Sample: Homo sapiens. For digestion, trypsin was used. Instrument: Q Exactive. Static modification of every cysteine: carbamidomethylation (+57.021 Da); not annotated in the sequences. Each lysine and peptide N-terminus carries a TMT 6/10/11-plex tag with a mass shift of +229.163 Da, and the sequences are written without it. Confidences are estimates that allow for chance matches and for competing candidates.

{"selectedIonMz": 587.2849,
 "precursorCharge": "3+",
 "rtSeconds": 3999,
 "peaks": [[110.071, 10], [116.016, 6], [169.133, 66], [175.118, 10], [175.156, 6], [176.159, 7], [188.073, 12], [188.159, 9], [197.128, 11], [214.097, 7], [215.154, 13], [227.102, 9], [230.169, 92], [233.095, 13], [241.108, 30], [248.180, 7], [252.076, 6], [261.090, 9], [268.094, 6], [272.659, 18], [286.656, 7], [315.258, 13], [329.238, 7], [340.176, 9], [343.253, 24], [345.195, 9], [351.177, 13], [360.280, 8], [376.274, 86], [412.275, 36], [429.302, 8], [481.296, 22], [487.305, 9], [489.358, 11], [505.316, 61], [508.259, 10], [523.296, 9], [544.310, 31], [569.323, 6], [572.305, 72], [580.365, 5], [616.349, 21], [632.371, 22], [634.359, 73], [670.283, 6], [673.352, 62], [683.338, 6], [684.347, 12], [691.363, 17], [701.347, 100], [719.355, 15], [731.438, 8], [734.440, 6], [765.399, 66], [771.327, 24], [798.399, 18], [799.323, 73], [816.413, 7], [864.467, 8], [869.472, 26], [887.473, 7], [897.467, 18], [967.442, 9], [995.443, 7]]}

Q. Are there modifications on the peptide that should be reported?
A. Affirmative: phosphorylation on S2.

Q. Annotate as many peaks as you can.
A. [(701.347, "b4-H3PO4"), (230.169, "intact tag"), (376.274, "y1"), (799.323, "b4"), (634.359, "y3"), (572.305, "b3-H3PO4"), (765.399, "y4"), (169.133, "int. PV-CO"), (505.316, "y2"), (412.275, "b2-H3PO4"), (771.327, "a4"), (343.253, "b1"), (616.349, "y3-H2O"), (897.467, "b6-H3PO4"), (798.399, "b5-H3PO4"), (233.095, "int. ME-CO"), (315.258, "a1"), (197.128, "int. PV"), (227.102, "int. EP"), (487.305, "y2-H2O"), (261.090, "int. ME"), (967.442, "a6"), (864.467, "y5"), (995.443, "b6"), (670.283, "b3")]

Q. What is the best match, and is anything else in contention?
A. LS[+79.9663]CEPVMEEK, probability 99%

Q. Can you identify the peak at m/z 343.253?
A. The peak at m/z 343.253 comes from b1, that is, the first residue (L), charge 1+.